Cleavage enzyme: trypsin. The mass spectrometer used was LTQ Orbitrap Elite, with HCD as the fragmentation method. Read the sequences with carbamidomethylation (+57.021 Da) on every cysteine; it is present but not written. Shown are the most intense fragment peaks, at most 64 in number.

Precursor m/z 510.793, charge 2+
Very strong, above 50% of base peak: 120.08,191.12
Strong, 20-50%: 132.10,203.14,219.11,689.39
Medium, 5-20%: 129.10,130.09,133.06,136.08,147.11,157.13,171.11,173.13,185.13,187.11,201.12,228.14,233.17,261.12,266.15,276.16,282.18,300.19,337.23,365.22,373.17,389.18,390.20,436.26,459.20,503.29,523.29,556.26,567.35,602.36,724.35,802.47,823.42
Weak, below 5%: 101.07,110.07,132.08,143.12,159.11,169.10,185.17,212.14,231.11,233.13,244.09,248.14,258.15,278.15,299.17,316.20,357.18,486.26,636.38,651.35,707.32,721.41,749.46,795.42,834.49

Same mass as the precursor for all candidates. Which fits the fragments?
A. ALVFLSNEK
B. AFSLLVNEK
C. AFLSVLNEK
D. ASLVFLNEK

C = AFLSVLNEK. Matched b and y ion counts: 4 for A, 6 for B, 8 for C and 4 for D.

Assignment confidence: near certain, 99%
Peak identities:
147.11	y1+
276.16	y2+
390.20	y3+
503.29	y4+
602.36	y5+
689.39	y6+
802.47	y7+
219.11	b2+
129.10	y1-H2O+
130.09	y1-NH3+
258.15	y2-H2O+
373.17	y3-NH3+
486.26	y4-NH3+
191.12	a2+
159.11	internal SV-CO
169.10	internal SV-H2O
173.13	internal LS-CO
187.11	internal SV
201.12	internal LS
228.14	internal LN
244.09	internal NE
282.18	internal LSV-H2O
300.19	internal LSV
357.18	internal LNE
120.08	Imm-F